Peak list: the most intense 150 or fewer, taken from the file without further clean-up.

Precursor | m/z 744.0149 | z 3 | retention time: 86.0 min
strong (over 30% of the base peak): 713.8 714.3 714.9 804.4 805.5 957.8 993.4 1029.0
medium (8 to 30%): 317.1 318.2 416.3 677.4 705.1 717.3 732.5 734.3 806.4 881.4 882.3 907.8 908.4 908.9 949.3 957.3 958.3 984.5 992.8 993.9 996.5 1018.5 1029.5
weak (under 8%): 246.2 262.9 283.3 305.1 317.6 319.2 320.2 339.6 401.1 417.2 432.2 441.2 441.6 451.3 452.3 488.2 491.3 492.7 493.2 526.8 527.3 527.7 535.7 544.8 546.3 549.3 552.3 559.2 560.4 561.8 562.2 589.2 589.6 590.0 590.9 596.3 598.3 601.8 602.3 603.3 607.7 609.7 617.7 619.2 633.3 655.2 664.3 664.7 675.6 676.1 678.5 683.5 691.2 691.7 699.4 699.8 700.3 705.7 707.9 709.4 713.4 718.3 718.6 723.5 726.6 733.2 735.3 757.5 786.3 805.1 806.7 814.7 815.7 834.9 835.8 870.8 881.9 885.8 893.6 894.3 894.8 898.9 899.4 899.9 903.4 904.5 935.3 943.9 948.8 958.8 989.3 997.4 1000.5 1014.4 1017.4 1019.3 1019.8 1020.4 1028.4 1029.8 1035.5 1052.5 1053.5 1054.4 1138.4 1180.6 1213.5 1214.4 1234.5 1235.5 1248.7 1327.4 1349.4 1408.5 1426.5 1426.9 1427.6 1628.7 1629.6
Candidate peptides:
1. (tmtpro)-GEWGFDGC(cam)NVSDWVAAR [high, 99%]
Chemical formula: C92[13C]7H141N25[15N]2O30S; Error: -0.2 ppm; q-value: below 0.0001; Protein: Beta-glucosidase (KY5_2472c, A0A291Q6S7); Protein positions: 228-244; Residues whose order the peaks leave open: G1-E2
Matched peaks: 246.2: y2, 317.1: y3, 416.3: y4, 602.3: y5, 717.3: y6, 804.4: y7, 903.4: y8, 589.2: y10²⁺, 1234.5: y11, 491.3: b2, 677.4: b3, 734.3: b4, 881.4: b5, 996.5: b6, 1053.5: b7, 1213.5: b8, 664.3: b9²⁺, 714.3: b10²⁺, 1628.7: b12, 908.4: b13²⁺, 957.8: b14²⁺, 993.4: b15²⁺, 1029.0: b16²⁺, 700.3: y6-NH3, 705.1: b10-H2O²⁺, 417.2: y4 isotope, 678.5: b3 isotope, 718.3: y6 isotope, 735.3: b4 isotope, 997.4: b6 isotope, 1054.4: b7 isotope, 1214.4: b8 isotope

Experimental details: The sample under study is from Streptomyces formicae. The sample: material: whole-cell biomass; medium: SFM agar; time: 5 days growth. Proteins were proteolysed with trypsin. Instrument: Orbitrap Eclipse; fragmentation: CID. Fragments were measured at unit resolution, so match them within 0.5 m/z.